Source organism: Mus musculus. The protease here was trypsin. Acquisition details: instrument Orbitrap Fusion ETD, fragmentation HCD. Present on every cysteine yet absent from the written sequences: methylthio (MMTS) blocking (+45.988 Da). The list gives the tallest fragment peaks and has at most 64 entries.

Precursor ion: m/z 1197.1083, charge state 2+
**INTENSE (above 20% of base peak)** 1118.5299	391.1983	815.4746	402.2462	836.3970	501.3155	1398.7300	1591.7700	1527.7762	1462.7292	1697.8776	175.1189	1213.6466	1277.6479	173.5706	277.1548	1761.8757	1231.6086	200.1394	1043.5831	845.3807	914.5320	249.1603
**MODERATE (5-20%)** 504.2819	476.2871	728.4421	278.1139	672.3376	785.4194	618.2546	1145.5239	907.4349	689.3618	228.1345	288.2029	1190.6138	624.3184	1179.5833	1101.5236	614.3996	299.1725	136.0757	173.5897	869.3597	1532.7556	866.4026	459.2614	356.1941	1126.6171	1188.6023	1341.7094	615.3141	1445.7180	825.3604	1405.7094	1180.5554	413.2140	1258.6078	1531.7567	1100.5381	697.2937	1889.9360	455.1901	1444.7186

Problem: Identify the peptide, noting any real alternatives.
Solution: {"LYNIQGIEGQSM(+15.99)EVSNIVNIR": 0.99}

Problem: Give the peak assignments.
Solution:
| m/z | ion |
|---|---|
| 391.1983 | b(3) |
| 815.4746 | y(7) |
| 402.2462 | y(3) |
| 501.3155 | y(4) |
| 1398.7300 | y(13)-CH4SO |
| 1591.7700 | y(14) |
| 1527.7762 | y(14)-CH4SO |
| 1462.7292 | y(13) |
| 1697.8776 | y(16)-CH4SO |
| 175.1189 | y(1) |
| 1213.6466 | y(11)-CH4SO |
| 1277.6479 | y(11) |
| 277.1548 | b(2) |
| 1761.8757 | y(16) |
| 200.1394 | NI-CO internal |
| 1043.5831 | y(9) |
| 249.1603 | a(2) |
| 504.2819 | b(4) |
| 476.2871 | a(4) |
| 728.4421 | y(6) |
| 278.1139 | YN internal |
| 672.3376 | b(6)-NH3 |
| 785.4194 | b(7)-NH3 |
| 689.3618 | b(6) |
| 228.1345 | NI internal |
| 288.2029 | y(2) |
| 1190.6138 | y(10) |
| 614.3996 | y(5) |
| 299.1725 | IQG internal |
| 136.0757 | immonium Y |
| 356.1941 | NIQ internal |
| 1126.6171 | y(10)-CH4SO |
| 1188.6023 | p-NH3^2 |
| 1341.7094 | y(12)-CH4SO |
| 615.3141 | b(5)-NH3 |
| 1445.7180 | y(13)-NH3 |
| 1405.7094 | y(12) |
| 413.2140 | NIQG internal |
| 1889.9360 | y(17) |
| 1444.7186 | y(13)-H2O |
Probable co-eluting peptide: QTAGNYNLSNVLPNAPDMAQFK, charge 2, m/z 1197.08; its peaks: y(5) 624.3184, y(7) 836.3970, y(8) 907.4349, y(10) 1118.5299, y(11) 1231.6086, y(14) 1531.7567